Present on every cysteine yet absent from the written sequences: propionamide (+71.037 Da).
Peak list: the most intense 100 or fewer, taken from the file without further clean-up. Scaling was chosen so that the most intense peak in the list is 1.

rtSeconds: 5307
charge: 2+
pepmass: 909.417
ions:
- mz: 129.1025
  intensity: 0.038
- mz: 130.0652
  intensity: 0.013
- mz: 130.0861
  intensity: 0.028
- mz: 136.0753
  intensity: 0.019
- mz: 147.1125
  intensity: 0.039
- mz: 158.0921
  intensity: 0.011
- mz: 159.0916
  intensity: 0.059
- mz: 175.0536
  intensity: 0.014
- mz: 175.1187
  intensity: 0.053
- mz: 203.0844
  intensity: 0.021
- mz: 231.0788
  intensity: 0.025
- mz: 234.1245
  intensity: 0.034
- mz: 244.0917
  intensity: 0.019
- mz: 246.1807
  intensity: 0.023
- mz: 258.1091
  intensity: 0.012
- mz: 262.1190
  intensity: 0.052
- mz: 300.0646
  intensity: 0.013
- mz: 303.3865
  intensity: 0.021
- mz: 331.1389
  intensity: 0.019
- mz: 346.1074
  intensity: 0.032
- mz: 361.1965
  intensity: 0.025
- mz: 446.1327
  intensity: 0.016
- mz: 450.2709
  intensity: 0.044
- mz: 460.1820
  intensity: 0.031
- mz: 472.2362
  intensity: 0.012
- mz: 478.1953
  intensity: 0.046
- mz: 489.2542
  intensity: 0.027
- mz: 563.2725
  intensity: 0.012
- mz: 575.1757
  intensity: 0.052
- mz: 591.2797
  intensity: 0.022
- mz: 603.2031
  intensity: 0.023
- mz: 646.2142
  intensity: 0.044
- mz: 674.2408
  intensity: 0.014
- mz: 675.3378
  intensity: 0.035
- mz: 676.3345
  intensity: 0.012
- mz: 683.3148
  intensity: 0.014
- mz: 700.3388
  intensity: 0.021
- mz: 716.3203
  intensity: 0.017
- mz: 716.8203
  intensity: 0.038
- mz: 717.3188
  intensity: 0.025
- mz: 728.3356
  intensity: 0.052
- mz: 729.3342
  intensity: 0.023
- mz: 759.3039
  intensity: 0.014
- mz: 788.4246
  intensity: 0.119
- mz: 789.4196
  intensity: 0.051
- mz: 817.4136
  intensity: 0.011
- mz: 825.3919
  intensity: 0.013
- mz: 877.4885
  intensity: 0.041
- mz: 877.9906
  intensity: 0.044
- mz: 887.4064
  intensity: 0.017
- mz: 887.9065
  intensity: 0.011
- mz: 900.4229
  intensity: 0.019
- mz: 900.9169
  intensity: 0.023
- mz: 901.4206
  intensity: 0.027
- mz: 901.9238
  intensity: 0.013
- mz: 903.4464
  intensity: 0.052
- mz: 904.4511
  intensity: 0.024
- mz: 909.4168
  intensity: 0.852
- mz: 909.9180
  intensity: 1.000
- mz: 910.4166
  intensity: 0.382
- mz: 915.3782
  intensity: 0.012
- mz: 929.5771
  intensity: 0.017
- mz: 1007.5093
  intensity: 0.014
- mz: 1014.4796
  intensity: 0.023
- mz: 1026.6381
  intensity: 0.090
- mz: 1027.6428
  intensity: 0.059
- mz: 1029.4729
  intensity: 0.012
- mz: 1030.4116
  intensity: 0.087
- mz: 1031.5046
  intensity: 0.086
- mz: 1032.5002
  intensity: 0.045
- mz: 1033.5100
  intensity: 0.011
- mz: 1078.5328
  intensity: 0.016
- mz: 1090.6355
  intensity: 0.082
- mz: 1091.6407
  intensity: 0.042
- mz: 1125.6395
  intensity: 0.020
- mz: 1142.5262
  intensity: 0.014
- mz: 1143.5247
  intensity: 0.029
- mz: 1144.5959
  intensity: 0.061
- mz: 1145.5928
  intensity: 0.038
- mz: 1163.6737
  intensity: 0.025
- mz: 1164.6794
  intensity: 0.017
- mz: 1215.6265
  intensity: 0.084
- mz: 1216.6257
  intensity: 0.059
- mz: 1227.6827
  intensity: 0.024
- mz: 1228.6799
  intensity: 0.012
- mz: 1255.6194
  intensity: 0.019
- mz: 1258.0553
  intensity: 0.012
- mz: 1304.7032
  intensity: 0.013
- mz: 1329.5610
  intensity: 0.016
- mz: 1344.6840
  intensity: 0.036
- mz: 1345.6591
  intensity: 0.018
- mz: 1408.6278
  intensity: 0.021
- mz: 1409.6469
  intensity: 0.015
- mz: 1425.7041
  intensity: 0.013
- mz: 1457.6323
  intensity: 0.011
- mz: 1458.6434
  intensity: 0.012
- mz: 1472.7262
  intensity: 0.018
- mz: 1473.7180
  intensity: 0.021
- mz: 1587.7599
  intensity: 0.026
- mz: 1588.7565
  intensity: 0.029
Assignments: 158.09 = y1-NH3, 159.09 = immonium W, 175.12 = y1, 203.08 = a2, 231.08 = b2, 244.09 = DQ internal, 258.11 = QE internal, 346.11 = b3, 361.20 = y2, 472.24 = y3-NH3, 489.25 = y3, 603.20 = b5, 674.24 = b6, 675.34 = y4, 788.42 = y5, 900.42 = prec-H2O 2+, 900.92 = prec-H2O 2+ isotope, 901.42 = prec-H2O 2+ 2nd isotope, 901.92 = prec-H2O 2+ 3rd isotope, 903.45 = y6, 904.45 = y6 isotope, 909.42 = prec 2+, 909.92 = prec 2+ isotope, 910.42 = prec 2+ 2nd isotope, 915.38 = b8, 1014.48 = y7-NH3, 1030.41 = b9, 1031.50 = y7, 1032.50 = y7 isotope, 1033.51 = y7 2nd isotope, 1144.60 = y8, 1145.59 = y8 isotope, 1215.63 = y9, 1216.63 = y9 isotope, 1329.56 = b11, 1344.68 = y10, 1457.63 = b12, 1458.64 = b12 isotope, 1472.73 = y11, 1473.72 = y11 isotope, 1587.76 = y12, 1588.76 = y12 isotope
Possible sequences: {"M[+15.9949]T[-18.0106]DQEAIQDLWQWR": 0.80, "M[+15.9949]TD[-18.0106]QEAIQDLWQWR": 0.10}
The doubt is over which residue is modified.
Protein's organism: Homo sapiens

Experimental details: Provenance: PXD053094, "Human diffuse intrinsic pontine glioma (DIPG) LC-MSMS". The sample originates from Homo sapiens. Sample conditions: material: anti-Flag immunoprecipitate from whole-cell lysate; extract: Flag affinity pull-down, SDS-PAGE gel bands. The proteins had been digested by trypsin. Note that the data were acquired on Q Exactive HF with HCD fragmentation.